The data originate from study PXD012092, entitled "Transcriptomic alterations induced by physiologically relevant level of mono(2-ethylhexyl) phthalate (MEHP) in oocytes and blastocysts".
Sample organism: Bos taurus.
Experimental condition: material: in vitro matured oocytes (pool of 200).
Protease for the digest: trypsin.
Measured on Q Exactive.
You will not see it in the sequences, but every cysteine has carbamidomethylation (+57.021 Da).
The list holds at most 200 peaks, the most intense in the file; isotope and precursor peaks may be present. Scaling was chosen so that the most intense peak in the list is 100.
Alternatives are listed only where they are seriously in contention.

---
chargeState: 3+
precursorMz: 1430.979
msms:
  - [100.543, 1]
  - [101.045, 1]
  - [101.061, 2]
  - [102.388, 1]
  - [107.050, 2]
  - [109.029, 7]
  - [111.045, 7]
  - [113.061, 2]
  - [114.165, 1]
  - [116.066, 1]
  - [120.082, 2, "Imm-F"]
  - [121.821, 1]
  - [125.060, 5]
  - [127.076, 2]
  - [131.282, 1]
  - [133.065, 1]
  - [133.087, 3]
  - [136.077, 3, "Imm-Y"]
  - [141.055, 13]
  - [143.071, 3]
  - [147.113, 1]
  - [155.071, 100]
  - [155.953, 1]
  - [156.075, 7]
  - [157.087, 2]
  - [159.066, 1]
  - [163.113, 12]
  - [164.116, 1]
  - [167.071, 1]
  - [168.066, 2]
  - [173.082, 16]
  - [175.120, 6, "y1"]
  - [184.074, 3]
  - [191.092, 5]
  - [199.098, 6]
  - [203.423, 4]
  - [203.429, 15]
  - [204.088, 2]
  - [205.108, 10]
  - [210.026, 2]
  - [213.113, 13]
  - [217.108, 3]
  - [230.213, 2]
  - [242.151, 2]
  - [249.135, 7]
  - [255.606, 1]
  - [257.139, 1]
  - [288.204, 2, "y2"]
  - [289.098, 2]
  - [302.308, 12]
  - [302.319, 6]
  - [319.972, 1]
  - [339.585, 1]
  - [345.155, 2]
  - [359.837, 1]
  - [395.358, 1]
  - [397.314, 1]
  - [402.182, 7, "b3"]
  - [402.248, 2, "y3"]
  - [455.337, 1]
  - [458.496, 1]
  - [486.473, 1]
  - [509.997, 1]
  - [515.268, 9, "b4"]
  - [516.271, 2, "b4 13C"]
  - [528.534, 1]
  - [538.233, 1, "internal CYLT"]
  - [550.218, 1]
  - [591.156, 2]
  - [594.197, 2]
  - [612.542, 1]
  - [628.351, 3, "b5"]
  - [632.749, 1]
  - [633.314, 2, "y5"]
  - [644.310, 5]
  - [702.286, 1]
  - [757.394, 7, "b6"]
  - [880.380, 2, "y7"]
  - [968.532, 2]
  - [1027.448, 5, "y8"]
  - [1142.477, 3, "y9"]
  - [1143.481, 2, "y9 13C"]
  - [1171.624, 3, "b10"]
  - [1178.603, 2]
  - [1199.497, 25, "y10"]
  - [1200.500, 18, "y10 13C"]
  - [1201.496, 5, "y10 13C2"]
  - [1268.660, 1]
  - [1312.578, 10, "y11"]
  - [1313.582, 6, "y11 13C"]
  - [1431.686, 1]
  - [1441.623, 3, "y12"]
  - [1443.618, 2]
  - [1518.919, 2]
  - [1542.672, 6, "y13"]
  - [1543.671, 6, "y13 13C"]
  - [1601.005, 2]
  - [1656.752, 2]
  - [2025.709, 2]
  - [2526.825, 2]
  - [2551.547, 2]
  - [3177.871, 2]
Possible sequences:
#1 ICQLLEPLGFQCTFIDDFDCYLTEIGDFCSCANIR - 90%
Elemental formula: C187H280N46O60S5
Share of listed intensity explained: 28%
Protein match: Protein-arginine deiminase (PADI6, A0AAA9TGP5)
Location: 641-675
Observed mass: 4289.915 Da
Stretches of unproven order: I1-Q3, P7-F10, Q11-L22, C29-S30, C31-A32